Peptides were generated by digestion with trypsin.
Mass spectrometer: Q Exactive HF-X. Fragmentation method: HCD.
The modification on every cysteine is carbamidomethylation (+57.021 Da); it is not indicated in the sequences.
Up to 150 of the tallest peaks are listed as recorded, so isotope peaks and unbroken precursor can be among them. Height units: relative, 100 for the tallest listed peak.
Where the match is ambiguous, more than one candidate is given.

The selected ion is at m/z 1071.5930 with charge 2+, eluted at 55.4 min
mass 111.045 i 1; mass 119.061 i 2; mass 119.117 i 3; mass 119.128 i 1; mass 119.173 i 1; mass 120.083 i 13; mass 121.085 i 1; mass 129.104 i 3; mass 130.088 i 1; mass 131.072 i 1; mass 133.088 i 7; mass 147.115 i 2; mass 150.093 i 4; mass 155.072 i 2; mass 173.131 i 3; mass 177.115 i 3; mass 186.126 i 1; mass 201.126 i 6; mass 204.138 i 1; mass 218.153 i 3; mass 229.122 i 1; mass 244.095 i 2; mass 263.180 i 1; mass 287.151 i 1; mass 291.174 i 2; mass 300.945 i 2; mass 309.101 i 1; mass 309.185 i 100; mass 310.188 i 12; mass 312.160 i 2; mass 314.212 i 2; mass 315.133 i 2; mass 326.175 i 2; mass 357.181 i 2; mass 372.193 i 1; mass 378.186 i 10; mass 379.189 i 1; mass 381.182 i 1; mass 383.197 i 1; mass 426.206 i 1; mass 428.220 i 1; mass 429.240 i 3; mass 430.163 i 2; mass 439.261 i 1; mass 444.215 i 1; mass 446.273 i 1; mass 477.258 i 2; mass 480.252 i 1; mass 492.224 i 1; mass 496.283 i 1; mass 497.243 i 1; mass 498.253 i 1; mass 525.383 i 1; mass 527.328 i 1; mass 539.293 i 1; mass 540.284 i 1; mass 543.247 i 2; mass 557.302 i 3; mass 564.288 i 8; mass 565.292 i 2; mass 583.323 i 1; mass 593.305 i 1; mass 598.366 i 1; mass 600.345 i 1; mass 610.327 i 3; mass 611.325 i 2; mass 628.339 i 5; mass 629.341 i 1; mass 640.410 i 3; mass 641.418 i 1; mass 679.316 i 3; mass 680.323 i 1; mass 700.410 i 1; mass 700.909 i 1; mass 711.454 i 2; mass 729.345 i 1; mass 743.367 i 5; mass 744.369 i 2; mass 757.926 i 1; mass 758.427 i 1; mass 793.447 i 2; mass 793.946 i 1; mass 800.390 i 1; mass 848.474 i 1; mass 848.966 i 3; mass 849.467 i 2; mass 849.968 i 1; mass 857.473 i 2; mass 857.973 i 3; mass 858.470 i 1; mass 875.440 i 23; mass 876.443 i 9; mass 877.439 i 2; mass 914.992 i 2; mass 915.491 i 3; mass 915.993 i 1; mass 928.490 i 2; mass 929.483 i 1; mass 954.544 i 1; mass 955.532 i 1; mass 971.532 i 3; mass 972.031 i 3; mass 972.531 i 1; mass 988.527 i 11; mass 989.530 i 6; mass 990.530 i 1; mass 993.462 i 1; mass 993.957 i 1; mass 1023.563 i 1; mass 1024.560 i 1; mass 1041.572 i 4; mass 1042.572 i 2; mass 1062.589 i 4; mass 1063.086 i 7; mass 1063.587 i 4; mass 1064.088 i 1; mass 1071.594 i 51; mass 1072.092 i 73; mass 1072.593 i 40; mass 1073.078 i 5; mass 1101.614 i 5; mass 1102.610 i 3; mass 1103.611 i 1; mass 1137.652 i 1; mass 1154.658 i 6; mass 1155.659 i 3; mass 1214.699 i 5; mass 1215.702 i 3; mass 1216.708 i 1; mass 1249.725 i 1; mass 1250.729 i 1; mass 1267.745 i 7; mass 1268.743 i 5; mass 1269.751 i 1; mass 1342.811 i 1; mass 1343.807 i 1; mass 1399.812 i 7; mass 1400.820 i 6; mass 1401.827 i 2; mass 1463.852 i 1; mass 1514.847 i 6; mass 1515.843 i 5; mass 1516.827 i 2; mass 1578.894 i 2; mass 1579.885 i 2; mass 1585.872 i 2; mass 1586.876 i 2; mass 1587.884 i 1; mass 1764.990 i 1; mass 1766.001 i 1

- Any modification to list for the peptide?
  Yes, list deamidation on N7.

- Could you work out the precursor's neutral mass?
  2141.171 Da, where the mass equals 2 times (m/z − 1.00728).

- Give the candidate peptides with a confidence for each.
  SLLDQAN[+0.9840]GKLILPVDSVCAK, very high

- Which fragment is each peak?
  y1 at 147.115, y2 at 218.153, y3 at 378.186, y4 at 477.258, y5 at 564.288, y6 at 679.316, y8 at 875.440, y9 at 988.527, y10 at 1101.614, y11 at 1214.699, y13 at 1399.812, y13 2+ at 700.410, y14 at 1514.847, y14 2+ at 757.926, y15 at 1585.872, y15 2+ at 793.447, y16 2+ at 857.473, y17 2+ at 914.992, y18 2+ at 971.532, b2 at 201.126, b3 at 314.212, b4 at 429.240, b5 at 557.302, b6 at 628.339, b7 at 743.367, b8 at 800.390, b9 at 928.490, b10 at 1041.572, b11 at 1154.658, b12 at 1267.745, b15 at 1578.894, b17 at 1764.990, y1-H2O at 129.104, y1-NH3 at 130.088, y16-H2O 2+ at 848.474, y16-NH3 2+ at 848.966, b5-H2O at 539.293, b6-H2O at 610.327, b10-H2O at 1023.563, b12-H2O at 1249.725, a2 at 173.131, a6 at 600.345, p-H2O 2+ at 1062.589, p-NH3 2+ at 1063.086, p 2+ at 1071.594, internal GK at 186.126, internal LD at 229.122, internal DQ at 244.095, internal PVD at 312.160, internal DQA at 315.133, internal LDQ at 357.181, internal AN[+0.9840]GK at 372.193, internal LDQA at 428.220, internal DQAN[+0.9840] at 430.163, y3 M+1 at 379.189, y5 M+1 at 565.292, b6 M+1 at 629.341, y6 M+1 at 680.323, y13 2+ M+1 at 700.909, b7 M+1 at 744.369, y14 2+ M+1 at 758.427, y15 2+ M+1 at 793.946, y16-NH3 2+ M+1 at 849.467, y16-NH3 2+ M+2 at 849.968, y16 2+ M+1 at 857.973, y16 2+ M+2 at 858.470, y8 M+1 at 876.443, y8 M+2 at 877.439, y17 2+ M+1 at 915.491, y17 2+ M+2 at 915.993, y18 2+ M+1 at 972.031, y18 2+ M+2 at 972.531, y9 M+1 at 989.530, y9 M+2 at 990.530, b10-H2O M+1 at 1024.560, b10 M+1 at 1042.572, p-NH3 2+ M+1 at 1063.587, p-NH3 2+ M+2 at 1064.088, p 2+ M+1 at 1072.092, p 2+ M+2 at 1072.593, y10 M+1 at 1102.610, y10 M+2 at 1103.611, b11 M+1 at 1155.659, y11 M+1 at 1215.702, y11 M+2 at 1216.708, b12-H2O M+1 at 1250.729, b12 M+1 at 1268.743, b12 M+2 at 1269.751, y13 M+1 at 1400.820, y13 M+2 at 1401.827, y14 M+1 at 1515.843, b15 M+1 at 1579.885, y15 M+1 at 1586.876, y15 M+2 at 1587.884, b17 M+1 at 1766.001

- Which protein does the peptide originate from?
  Phosphoglycerate kinase (pgk, A0AAW9JT32, Carnobacterium maltaromaticum), residues 253 to 272.

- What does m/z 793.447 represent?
  The peak at m/z 793.447 belongs to y15 2+, i.e. the last 15 residues (ANGKLILPVDSVCAK), charge 2+.